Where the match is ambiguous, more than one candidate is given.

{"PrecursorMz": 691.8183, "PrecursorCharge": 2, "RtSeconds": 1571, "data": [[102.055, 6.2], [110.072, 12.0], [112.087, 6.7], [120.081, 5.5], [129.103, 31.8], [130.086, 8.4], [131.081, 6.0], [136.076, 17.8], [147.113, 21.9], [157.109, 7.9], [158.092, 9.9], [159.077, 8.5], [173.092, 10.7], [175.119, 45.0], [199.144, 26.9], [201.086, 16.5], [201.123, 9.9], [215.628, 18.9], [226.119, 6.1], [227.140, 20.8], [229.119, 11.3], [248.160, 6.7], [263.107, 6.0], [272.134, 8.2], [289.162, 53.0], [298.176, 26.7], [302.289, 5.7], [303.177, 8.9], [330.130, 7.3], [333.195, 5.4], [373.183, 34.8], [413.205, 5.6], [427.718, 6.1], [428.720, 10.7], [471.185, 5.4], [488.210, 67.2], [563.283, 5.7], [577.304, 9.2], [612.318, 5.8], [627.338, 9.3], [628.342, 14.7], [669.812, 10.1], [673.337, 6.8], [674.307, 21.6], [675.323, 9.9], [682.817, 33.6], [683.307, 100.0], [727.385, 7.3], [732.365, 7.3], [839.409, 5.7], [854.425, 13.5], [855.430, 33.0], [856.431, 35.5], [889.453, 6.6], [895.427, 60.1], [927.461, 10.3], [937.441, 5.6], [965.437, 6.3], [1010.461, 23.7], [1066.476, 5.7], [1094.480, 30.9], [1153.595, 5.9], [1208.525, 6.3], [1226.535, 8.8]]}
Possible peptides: {"RTDDYGGSLENR": "near certain"}
Mods: none
Molecular formula: C55H87N19O23
Monoisotopic mass: 1381.6222 Da
Cleavages seen: 7 of 11
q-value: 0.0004
Fragment annotation: imm(E) at 102.055; imm(R-NH3) at 112.087; imm(Y) at 136.076; y(1)-H2O at 157.109; y(1)-NH3 at 158.092; y(1) at 175.119; int SL at 201.123; y(2)-NH3 at 272.134; y(2) at 289.162; b(3) at 373.183; b(4)-NH3 at 471.185; b(4) at 488.210; parent-H2O^2 at 682.817; parent-NH3^2 at 683.307; y(7) at 732.365; y(8) at 895.427; a(9) at 937.441; b(9) at 965.437; y(9) at 1010.461; a(10) at 1066.476; b(10) at 1094.480; b(11) at 1208.525; y(11) at 1226.535

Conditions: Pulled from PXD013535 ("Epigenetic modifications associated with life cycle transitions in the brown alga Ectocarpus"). Origin (species): Ectocarpus siliculosus. Conditions of this sample: strain: Ec32; material: histones from isolated nuclei; extract: acid-extracted histones, SDS-PAGE gel band, protease digest. Proteolysis: trypsin. The mass spectrometer used was Q Exactive HF-X, with HCD as the fragmentation method.